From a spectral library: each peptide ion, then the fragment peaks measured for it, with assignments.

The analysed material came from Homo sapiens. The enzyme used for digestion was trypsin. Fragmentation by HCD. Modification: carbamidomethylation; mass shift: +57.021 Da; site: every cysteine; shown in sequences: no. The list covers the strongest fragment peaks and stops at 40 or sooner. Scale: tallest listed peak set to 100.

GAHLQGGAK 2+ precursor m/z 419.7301
84.082 42 immonium K-NH3
86.097 7 immonium L/I
101.072 20 a2
101.108 3 immonium K
110.072 100 immonium H
129.067 6 b2
129.103 53 y1-H2O
130.087 35 y1-NH3
138.067 5
147.113 36 y1
175.120 7
209.104 6 internal AH
218.151 8 y2
223.156 11 internal HL-CO
231.088 4
238.130 5 a3
242.150 4 internal LQ
248.115 27 b3-H2O
251.151 13 internal HL
266.125 49 b3
275.172 6 y3
314.147 5 internal QGGA
332.194 23 y4
351.214 5 a4
355.702 75 y7 2+
361.200 5 b4-H2O
379.209 11 b4
391.220 6 y8 2+
402.214 14
442.242 6
443.226 15 y5-NH3
460.253 18 y5
493.251 3
507.269 3 b5
536.292 3 a6
564.290 6 b6
573.337 37 y6
621.311 5 b7
692.352 3 b8
710.396 5 y7
Estimated probability: 99%

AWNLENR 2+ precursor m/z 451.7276
70.066 34
72.082 22
74.061 5
84.045 12 immonium E-H2O
84.082 19
86.097 100 immonium L/I
87.056 5 immonium N
99.056 17
101.072 5
102.056 10 immonium E
110.072 17
115.087 10
120.081 26
127.087 6
129.103 23
130.087 6
132.081 11
136.076 7
143.082 8
143.118 7
147.113 11
157.134 4
159.092 6 immonium W
173.129 4
175.120 20 y1
187.088 21
230.130 18 a2
233.166 8
258.124 11 b2
289.163 8 y2
304.161 7
313.180 6
389.250 4
418.203 5 y3
454.211 4
518.296 9
531.295 7 y4
628.305 6 y5-NH3
645.332 22 y5
646.348 14
Estimated probability: 99%

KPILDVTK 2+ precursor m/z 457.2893
70.066 26 immonium P
72.082 12 immonium V
74.061 6 immonium T
84.045 5
84.082 100 immonium K-NH3
86.097 21 immonium L/I
101.072 2
101.108 7 a1
102.056 4
110.072 4
120.081 6
129.103 38 y1-H2O
130.087 10 y1-NH3
136.076 7
141.102 2
147.113 18 y1
155.082 3
173.093 4
173.129 4
175.120 6
183.150 9 internal PI-CO
201.087 3
211.145 7 internal PI
226.156 3 b2
230.151 2 y2-H2O
248.162 7 y2
347.230 6 y3
393.243 11 y7 2+
439.256 10 internal PILD
448.286 3 p-H2O 2+
448.780 7 p-NH3 2+
462.256 3 y4
510.331 2
536.791 2
538.325 3 internal PILDV
567.351 3 b5
575.342 7 y5
666.422 2 b6
688.426 6 y6
785.478 15 y7
Estimated probability: 99%